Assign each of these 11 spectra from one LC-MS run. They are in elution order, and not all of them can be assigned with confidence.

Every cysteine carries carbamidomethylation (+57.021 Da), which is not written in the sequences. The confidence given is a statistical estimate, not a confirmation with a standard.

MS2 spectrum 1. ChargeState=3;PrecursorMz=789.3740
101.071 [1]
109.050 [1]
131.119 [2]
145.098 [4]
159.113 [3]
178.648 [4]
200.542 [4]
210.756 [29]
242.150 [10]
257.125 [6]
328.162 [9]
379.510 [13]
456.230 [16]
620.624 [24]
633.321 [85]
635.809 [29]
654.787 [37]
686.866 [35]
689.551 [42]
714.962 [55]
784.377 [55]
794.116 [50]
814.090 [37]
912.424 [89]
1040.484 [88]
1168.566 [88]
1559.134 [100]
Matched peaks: imm(Q) (101.071), b2 (242.150), int AGAG (257.125), int QQA (328.162), y4 (456.230), y8 (784.377), y10 (912.424), y12 (1040.484), y14 (1168.566)
Assignment: LQQATEQQEAAGAGAGAGAAEHGSR, 90%

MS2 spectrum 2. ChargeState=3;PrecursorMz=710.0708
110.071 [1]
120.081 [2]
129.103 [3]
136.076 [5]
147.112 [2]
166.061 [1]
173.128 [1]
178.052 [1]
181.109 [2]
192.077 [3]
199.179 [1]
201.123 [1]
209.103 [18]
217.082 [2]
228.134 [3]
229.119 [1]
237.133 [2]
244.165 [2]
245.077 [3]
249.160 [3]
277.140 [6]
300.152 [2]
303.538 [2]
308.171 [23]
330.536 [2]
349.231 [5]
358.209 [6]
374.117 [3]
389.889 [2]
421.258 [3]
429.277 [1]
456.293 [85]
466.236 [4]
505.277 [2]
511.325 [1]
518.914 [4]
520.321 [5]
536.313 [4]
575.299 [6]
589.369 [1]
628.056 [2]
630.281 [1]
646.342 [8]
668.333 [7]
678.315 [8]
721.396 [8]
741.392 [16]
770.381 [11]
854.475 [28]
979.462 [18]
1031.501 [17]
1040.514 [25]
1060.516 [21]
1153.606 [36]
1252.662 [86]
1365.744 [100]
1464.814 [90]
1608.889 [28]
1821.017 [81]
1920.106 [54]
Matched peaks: imm(H) (110.071), int SI-CO (173.128), a2 (181.109), int SI (201.123), b2 (209.103), int ID (229.119), int HV (237.133), b3 (308.171), b4 (421.258), y4 (456.293), b5 (520.321), y16++ (854.475), y11 (1252.662), y15 (1608.889), y17 (1821.017), y18 (1920.106)
Assignment: AHVIVIAATNRPNSIDPALR, 90%

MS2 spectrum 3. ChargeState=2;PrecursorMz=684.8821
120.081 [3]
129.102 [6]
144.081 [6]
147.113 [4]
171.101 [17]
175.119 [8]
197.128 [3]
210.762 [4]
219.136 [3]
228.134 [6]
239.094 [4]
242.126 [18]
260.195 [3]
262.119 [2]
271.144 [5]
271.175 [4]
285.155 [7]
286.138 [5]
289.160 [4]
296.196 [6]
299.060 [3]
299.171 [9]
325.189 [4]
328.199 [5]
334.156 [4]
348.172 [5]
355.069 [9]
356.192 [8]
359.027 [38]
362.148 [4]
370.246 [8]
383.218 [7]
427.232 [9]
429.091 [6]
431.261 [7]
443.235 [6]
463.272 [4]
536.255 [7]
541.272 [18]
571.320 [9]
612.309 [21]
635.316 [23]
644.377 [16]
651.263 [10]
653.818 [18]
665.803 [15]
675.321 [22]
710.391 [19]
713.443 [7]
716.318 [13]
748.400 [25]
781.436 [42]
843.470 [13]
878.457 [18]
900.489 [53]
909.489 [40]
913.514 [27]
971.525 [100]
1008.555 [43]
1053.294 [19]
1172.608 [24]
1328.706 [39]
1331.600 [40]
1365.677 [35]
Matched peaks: y1-H2O (129.102), y1 (147.113), int AGV (228.134), y3-H2O (271.175), int GVAG (285.155), b4 (299.171), y5 (431.261), y8 (644.377), y11 (843.470), y12 (900.489), y13 (971.525)
Assignment: GLAGVAGGAAAAAAAAAK, 90%

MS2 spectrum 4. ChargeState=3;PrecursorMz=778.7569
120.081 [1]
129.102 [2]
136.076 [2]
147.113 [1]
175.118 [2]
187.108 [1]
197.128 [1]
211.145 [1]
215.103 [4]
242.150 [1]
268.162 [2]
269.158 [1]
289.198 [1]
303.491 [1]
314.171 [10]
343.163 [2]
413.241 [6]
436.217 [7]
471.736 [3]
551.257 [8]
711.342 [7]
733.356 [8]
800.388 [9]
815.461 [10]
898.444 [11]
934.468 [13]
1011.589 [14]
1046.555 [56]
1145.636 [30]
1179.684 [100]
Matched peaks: y1 (175.118), int PV (197.128), int LQ (242.150), b9-H2O (711.342), b10 (800.388), y8 (815.461), y10 (1011.589), y12 (1179.684)
Assignment: ASQGATAAAAAAAAAPAPVATVAGLQR, 60%

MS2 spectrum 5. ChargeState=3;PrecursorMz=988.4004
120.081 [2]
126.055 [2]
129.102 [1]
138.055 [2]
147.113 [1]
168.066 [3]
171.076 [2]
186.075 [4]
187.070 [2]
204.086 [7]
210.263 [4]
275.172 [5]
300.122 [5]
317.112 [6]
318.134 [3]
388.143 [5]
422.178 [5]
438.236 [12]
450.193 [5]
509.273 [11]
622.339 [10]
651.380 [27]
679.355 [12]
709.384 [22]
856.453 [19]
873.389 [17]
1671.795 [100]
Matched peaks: imm(F) (120.081), y1-H2O (129.102), y1 (147.113), b2-H2O (171.076), y3 (275.172), b3-H2O (300.122), b3 (318.134), y4 (438.236), y5 (509.273), y7 (709.384), y8 (856.453)
Assignment: STEYFDDEEGEELCNCEFSLAYGAK, 90%

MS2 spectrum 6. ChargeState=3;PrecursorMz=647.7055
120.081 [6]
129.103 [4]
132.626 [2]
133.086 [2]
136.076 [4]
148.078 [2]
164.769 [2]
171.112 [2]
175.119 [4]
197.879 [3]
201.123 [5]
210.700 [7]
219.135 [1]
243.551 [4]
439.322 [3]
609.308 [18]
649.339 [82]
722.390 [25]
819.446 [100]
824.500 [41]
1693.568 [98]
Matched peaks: y1-H2O (129.103), int VA (171.112), int LS (201.123), y5 (609.308), y6 (722.390), y7 (819.446), b10 (824.500)
Assignment: KVAVLGAAGGIGQPLSMLMK, 60%

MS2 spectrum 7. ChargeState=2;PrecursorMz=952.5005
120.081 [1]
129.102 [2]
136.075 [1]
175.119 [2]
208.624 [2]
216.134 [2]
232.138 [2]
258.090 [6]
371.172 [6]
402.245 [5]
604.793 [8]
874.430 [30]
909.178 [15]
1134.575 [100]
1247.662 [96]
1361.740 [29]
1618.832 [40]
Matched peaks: imm(F) (120.081), y1 (175.119), b2 (216.134), y2 (232.138), int PC (258.090), int PCI (371.172), y4 (402.245), y8 (874.430), y10 (1134.575), y11 (1247.662)
Assignment: SKAPCIIFIDEIDAVGR, 90%

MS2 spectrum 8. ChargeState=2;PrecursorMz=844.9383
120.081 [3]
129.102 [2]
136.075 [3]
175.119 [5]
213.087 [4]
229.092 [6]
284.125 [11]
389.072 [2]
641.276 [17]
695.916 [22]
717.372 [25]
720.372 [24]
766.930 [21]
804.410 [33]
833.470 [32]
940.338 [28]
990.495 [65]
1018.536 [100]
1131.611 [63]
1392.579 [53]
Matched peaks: imm(F) (120.081), y1 (175.119), b2 (229.092), y6 (720.372), y7 (833.470), y9 (1018.536), y10 (1131.611)
Assignment: NNSELLANLGNFINR, 90%

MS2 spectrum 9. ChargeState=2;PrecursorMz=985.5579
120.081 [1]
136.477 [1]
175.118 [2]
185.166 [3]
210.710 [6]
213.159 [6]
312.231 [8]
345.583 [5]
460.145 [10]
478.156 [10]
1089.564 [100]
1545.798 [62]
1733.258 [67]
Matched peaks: y1 (175.118), a2 (185.166), b2 (213.159), b3 (312.231), y9 (1089.564), y14 (1545.798)
Assignment: VLVLGATNLPYNLDQAIR, 90%

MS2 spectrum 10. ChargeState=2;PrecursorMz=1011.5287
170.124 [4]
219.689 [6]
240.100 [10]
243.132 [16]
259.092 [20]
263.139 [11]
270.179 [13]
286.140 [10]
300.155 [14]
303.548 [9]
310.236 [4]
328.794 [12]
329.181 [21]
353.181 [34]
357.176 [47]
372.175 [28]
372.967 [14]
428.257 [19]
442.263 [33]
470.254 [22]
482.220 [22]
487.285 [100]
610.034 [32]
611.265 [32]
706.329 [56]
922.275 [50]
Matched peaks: b2 (240.100), int LE (243.132), int EE (259.092), int ELG (300.155), b3 (353.181), int LNE (357.176), int LEE (372.175), y5-NH3 (470.254), b4 (482.220), y5 (487.285), b5 (611.265), b6-H2O (706.329)
Assignment: [Gln->pyro-Glu]-QQLEELGLALNEVDPTAAK, 90%

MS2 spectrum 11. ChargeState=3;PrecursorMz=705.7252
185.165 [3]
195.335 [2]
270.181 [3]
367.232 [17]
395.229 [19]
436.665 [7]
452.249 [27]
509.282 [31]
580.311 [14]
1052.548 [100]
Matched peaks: int GIV (270.181), a4 (367.232), b4 (395.229), b5 (452.249), y5 (509.282), y10 (1052.548)
Assignment: [Gln->pyro-Glu]-QGLIGIVLAQSPEFVAPHGAK, 90%

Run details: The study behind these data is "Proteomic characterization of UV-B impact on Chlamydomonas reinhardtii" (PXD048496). Derived from Chlamydomonas reinhardtii. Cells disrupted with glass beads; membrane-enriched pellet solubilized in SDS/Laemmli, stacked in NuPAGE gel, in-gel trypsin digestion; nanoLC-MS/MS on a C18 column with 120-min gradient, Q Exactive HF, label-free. Experimental condition: material: cells, membrane-enriched pellet; treatment: UV-B; time: 16 h; medium: High Salt Medium. Proteins were cut into peptides with trypsin. Spectra were acquired on Q Exactive HF.